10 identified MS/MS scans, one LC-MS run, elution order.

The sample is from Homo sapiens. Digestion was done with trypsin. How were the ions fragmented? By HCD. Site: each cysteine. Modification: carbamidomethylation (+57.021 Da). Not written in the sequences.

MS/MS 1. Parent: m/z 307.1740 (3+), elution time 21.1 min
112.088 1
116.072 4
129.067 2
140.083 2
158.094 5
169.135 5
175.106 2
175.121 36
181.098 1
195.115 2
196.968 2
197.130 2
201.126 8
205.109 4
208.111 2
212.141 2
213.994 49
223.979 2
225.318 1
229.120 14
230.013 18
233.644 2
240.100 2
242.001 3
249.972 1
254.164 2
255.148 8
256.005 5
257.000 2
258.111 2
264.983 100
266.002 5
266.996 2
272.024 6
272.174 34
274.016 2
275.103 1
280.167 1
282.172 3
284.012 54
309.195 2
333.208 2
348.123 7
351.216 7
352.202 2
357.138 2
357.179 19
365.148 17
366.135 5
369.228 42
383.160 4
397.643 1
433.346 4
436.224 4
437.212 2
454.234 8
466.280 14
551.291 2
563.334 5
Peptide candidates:
  VEQPPPPR, probability 99%
Identified fragments: y1 +R (175.121); y2 +P (272.174); y3 +P (369.228); y4 +P (466.280); y4^2+ (233.644); y5 +P (563.334); y5^2+ (282.172); b2 +VE (229.120); b3 +Q (357.179); b4 +P (454.234); b5 +P (551.291); y1-NH3 (158.094); y2-H2O (254.164); y2-NH3 (255.148); y3-H2O (351.216); y3-NH3 (352.202); b4-H2O (436.224); b4-NH3 (437.212); a2 (201.126); imm(R-NH3) (112.088)

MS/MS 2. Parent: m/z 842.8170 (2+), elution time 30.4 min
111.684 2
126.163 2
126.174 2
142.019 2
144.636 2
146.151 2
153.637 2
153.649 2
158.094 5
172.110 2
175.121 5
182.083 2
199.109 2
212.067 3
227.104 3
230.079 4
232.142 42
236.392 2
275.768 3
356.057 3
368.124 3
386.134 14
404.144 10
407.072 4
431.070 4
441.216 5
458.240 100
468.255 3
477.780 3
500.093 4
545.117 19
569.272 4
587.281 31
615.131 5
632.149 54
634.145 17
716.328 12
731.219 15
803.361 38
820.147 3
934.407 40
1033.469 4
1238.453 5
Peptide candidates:
  DNSSCSVMSEEPEGR selected as M+1, probability 90%
Identified fragments: y1 +R (175.121); y2 +G (232.142); y4 +PE (458.240); y5 +E (587.281); y6 +E (716.328); y7 +S (803.361); y8 +M (934.407); y9 +V (1033.469); b2 +DN (230.079); b4 +SS (404.144); y1-NH3 (158.094); y4-NH3 (441.216); y5-H2O (569.272); b2-H2O (212.067); b4-H2O (386.134); internal EP-CO (199.109); internal EP (227.104)

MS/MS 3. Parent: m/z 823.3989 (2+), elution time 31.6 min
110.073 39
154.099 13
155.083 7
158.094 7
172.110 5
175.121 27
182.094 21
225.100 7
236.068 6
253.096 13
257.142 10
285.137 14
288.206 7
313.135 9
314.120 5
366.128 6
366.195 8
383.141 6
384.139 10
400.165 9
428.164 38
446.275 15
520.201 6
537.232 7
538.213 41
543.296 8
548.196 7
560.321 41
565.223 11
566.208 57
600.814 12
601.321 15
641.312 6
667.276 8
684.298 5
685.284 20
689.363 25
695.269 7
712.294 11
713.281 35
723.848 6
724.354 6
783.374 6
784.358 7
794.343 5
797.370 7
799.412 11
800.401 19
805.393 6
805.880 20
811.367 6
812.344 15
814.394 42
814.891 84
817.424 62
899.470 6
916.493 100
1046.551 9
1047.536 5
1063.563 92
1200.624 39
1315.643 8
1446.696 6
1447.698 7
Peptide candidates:
  QAMN[Deamidated]HFVQENGTLR, probability 99%
Identified fragments: y1 +R (175.121); y2 +L (288.206); y4 +GT (446.275); y5 +N (560.321); y6 +E (689.363); y7 +Q (817.424); y8 +V (916.493); y9 +F (1063.563); y10 +H (1200.624); y10^2+ (600.814); y11 +N[Deamidated] (1315.643); y12 +M (1446.696); y12^2+ (723.848); y1-NH3 (158.094); y5-NH3 (543.296); y7-H2O (799.412); y7-NH3 (800.401); y8-NH3 (899.470); b2-H2O (182.094); b3-H2O (313.135); b3-NH3 (314.120); b4-H2O (428.164); b5-H2O (565.223); b5-NH3 (566.208); b6-H2O (712.294); b6-NH3 (713.281); b7-H2O (811.367); b7-NH3 (812.344); a2 (172.110); precursor-H2O^2+ (814.394); precursor-NH3^2+ (814.891); internal N[Deamidated]H-CO (225.100); internal N[Deamidated]H (253.096); internal HF-CO (257.142); internal HF (285.137); internal MN[Deamidated]H (384.139); internal N[Deamidated]HF (400.165); imm(H) (110.073); y10^2+ iso1 (601.321); y12^2+ iso1 (724.354); y12 iso1 (1447.698)

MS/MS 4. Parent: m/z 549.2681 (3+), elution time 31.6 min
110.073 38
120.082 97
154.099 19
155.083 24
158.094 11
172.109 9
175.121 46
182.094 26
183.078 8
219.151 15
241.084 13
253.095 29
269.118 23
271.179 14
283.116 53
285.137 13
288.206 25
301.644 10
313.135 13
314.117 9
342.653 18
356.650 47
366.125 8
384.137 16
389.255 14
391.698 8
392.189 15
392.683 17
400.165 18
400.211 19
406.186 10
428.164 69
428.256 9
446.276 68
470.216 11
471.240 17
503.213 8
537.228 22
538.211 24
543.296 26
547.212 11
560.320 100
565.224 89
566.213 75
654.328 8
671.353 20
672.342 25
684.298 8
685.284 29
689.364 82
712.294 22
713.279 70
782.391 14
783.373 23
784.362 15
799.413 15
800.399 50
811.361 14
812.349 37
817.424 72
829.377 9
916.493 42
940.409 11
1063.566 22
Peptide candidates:
  QAMN[Deamidated]HFVQENGTLR, probability 99%
Identified fragments: y1 +R (175.121); y2 +L (288.206); y3 +T (389.255); y4 +G (446.276); y5 +N (560.320); y6 +E (689.364); y7 +Q (817.424); y8 +V (916.493); y9 +F (1063.566); b7 (829.377); y1-NH3 (158.094); y2-NH3 (271.179); y5-NH3 (543.296); y6-H2O (671.353); y6-NH3 (672.342); y7-H2O (799.413); y7-NH3 (800.399); y7-H2O^2+ (400.211); b2-H2O (182.094); b2-NH3 (183.078); b3-H2O (313.135); b3-NH3 (314.117); b4-H2O (428.164); b5-H2O (565.224); b5-NH3 (566.213); b5-H2O^2+ (283.116); b6-H2O (712.294); b6-NH3 (713.279); b6-H2O^2+ (356.650); b7-H2O (811.361); b7-NH3 (812.349); b7-H2O^2+ (406.186); b8-NH3 (940.409); b8-H2O^2+ (470.216); a2 (172.109); internal N[Deamidated]H (253.095); internal HF (285.137); internal MN[Deamidated]H (384.137); internal N[Deamidated]HF (400.165); imm(H) (110.073); imm(F) (120.082)

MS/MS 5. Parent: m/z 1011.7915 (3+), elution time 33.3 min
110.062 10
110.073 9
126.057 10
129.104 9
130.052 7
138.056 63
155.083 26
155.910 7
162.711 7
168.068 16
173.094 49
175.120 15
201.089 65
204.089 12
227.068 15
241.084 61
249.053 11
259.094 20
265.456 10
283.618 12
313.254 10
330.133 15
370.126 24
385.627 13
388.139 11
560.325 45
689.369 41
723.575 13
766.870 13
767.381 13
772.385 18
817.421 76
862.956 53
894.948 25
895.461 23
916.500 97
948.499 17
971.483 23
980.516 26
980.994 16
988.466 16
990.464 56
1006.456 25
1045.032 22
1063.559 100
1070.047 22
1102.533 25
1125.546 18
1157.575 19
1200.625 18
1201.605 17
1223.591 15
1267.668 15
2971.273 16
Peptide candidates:
  AEEEEDQDEGIKQAM[Oxidation]NHFVQENGTLR, probability 90%
Identified fragments: y1 +R (175.120); y5 (560.325); y6 +E (689.369); y7 +Q (817.421); y8 +V (916.500); y9 +F (1063.559); y10 +H (1200.625); y13^2+ +AM[Oxidation]N (766.870); y15^2+ +KQ (894.948); y21^2+ (1223.591); b2 +AE (201.089); b3 +E (330.133); y15-CH4SO^2+ (862.956); y17-NH3^2+ (971.483); y20-NH3^2+ (1157.575); a2 (173.094); precursor-CH4SO^3+ (990.464); internal EE-H2O (241.084); internal EE (259.094); internal EEE-H2O (370.126); internal EEE (388.139); imm(H) (110.073)

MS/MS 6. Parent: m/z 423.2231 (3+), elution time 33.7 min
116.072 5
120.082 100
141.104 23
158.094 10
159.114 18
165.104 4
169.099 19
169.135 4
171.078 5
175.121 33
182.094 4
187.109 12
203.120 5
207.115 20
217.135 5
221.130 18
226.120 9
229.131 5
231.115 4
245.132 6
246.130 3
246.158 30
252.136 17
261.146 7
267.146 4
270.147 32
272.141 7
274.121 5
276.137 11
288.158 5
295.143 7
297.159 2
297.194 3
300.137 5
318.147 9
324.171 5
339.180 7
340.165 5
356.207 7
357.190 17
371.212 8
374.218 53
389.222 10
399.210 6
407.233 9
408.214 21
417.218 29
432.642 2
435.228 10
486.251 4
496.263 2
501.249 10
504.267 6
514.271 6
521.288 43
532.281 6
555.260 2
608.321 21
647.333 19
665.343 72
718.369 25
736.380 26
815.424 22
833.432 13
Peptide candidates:
  VSTFPAGSFQAR, probability 99%
Identified fragments: y1 +R (175.121); y2 +A (246.158); y3 +Q (374.218); y4 +F (521.288); y4^2+ (261.146); y5 +S (608.321); y6 +G (665.343); y7 +A (736.380); y8 +P (833.432); y8^2+ (417.218); b2 +VS (187.109); b3 +T (288.158); b4 +F (435.228); b5 +P (532.281); y1-NH3 (158.094); y2-NH3 (229.131); y3-H2O (356.207); y3-NH3 (357.190); y6-H2O (647.333); y6-H2O^2+ (324.171); y7-H2O (718.369); y8-H2O (815.424); y8-H2O^2+ (408.214); b2-H2O (169.099); b3-H2O (270.147); b5-H2O (514.271); a2 (159.114); a4 (407.233); internal FP-CO (217.135); internal PAG (226.120); internal FP (245.132); internal FQ (276.137); imm(F) (120.082)

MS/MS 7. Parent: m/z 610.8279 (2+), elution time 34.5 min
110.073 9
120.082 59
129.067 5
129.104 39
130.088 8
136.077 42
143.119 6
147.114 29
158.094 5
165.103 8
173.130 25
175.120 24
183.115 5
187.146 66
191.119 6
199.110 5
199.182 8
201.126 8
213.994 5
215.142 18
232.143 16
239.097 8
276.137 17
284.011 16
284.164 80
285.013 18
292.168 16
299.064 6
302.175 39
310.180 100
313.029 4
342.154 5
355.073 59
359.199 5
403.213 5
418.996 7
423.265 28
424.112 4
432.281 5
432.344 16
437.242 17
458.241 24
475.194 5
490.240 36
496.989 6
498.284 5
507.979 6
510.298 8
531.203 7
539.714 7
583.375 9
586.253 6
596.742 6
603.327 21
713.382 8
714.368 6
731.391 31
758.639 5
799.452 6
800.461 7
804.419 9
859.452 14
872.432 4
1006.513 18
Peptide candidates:
  TIFQQISNNR, probability 99%
Identified fragments: y1 +R (175.120); y3 +NN (403.213); y4 +S (490.240); y5 +I (603.327); y6 +Q (731.391); y7 +Q (859.452); y8 +F (1006.513); b2 +TI (215.142); y1-NH3 (158.094); y6-H2O (713.382); y6-NH3 (714.368); a2 (187.146); imm(F) (120.082)

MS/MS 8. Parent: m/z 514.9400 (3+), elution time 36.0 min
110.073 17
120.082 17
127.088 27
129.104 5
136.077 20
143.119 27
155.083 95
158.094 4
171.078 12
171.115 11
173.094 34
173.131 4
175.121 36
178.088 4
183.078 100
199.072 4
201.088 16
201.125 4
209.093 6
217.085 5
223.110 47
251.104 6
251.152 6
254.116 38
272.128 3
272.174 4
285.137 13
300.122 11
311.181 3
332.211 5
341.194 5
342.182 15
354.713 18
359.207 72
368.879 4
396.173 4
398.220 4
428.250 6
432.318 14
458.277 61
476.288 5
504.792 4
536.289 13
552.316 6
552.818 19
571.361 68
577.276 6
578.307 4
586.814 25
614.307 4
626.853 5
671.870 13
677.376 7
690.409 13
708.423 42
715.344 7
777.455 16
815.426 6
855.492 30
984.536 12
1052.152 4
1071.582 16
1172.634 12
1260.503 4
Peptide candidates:
  [Acetyl]-SAAVTSEFHLVPSR, probability 99%
Identified fragments: y1 +R (175.121); y3 +PS (359.207); y4 +V (458.277); y5 +L (571.361); y6 +H (708.423); y6^2+ (354.713); y7 +F (855.492); y7^2+ (428.250); y8 +E (984.536); y9^2+ +S (536.289); y10^2+ +T (586.814); y12^2+ +AV (671.870); b2 +[Acetyl]-SA (201.088); b3 +A (272.128); y1-NH3 (158.094); y3-H2O (341.194); y3-NH3 (342.182); y6-H2O (690.409); b2-H2O (183.078); b3-H2O (254.116); a2 (173.094); internal AV-CO (143.119); internal AV (171.115); internal VT-CO (173.131); internal SE-H2O (199.072); internal VT (201.125); internal SE (217.085); internal HL (251.152); internal FH (285.137); internal FHL (398.220); imm(H) (110.073); imm(F) (120.082)

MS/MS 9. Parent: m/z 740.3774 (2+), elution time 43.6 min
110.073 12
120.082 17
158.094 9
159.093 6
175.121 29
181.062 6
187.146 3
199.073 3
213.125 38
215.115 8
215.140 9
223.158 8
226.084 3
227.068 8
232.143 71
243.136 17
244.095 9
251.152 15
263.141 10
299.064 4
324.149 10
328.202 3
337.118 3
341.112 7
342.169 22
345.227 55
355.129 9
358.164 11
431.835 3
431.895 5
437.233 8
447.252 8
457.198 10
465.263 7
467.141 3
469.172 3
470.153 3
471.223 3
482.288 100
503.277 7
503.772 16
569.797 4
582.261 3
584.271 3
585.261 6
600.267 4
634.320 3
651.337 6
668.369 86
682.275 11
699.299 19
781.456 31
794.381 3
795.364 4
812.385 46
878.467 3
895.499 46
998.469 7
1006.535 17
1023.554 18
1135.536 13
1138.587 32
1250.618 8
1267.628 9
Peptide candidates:
  [Acetyl]-GLEDQNLWHIGR, probability 99%
Identified fragments: y1 +R (175.121); y2 +G (232.143); y3 +I (345.227); y4 +H (482.288); y5 +W (668.369); y6 +L (781.456); y7 +N (895.499); y8 +Q (1023.554); y9 +D (1138.587); y9^2+ (569.797); y10 +E (1267.628); y10^2+ (634.320); b2 +[Acetyl]-GL (213.125); b3 +E (342.169); b4 +D (457.198); b5 +Q (585.261); b6 +N (699.299); b7 +L (812.385); b8 +W (998.469); b9 +H (1135.536); y1-NH3 (158.094); y2-NH3 (215.115); y3-NH3 (328.202); y4-NH3 (465.263); y5-NH3 (651.337); y7-NH3 (878.467); y8-NH3 (1006.535); y8-NH3^2+ (503.772); b6-NH3 (682.275); b7-H2O (794.381); b7-NH3 (795.364); internal LE-CO (215.140); internal HI-CO (223.158); internal LE (243.136); internal DQ (244.095); internal HI (251.152); internal WH (324.149); internal LED (358.164); internal LWH (437.233); internal DQNL (471.223); imm(H) (110.073); imm(W) (159.093)

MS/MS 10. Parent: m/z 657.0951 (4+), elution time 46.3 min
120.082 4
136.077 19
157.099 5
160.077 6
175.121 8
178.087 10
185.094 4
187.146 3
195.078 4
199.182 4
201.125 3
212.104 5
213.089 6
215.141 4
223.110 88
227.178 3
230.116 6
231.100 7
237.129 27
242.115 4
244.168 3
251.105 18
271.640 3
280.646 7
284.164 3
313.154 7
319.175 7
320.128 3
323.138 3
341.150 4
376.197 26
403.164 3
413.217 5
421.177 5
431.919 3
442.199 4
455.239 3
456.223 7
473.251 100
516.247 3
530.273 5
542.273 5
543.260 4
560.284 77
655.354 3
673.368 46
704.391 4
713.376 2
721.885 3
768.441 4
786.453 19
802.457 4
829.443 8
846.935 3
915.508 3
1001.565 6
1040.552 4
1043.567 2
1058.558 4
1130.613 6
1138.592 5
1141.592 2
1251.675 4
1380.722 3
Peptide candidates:
  SYSTLTTVREIETQTELLSPGSGR, probability 90%
Identified fragments: y1 +R (175.121); y3 +SG (319.175); y4 +G (376.197); y5 +P (473.251); y5^2+ (237.129); y6 +S (560.284); y6^2+ (280.646); y7 +L (673.368); y8 +L (786.453); b2 +SY (251.105); b10 (1138.592); b11 +I (1251.675); b12 +E (1380.722); y5-H2O (455.239); y5-NH3 (456.223); y6-H2O (542.273); y6-NH3 (543.260); y6-H2O^2+ (271.640); y7-H2O (655.354); y8-H2O (768.441); b3-H2O (320.128); b4-H2O (421.177); b15-H2O^2+ (846.935); a2 (223.110); internal SP-CO (157.099); internal SP (185.094); internal TL-CO (187.146); internal LL-CO (199.182); internal TV (201.125); internal TQ-H2O (212.104); internal ET-H2O (213.089); internal TL (215.141); internal LL (227.178); internal TQ (230.116); internal ET (231.100); internal SPG (242.115); imm(Y) (136.077)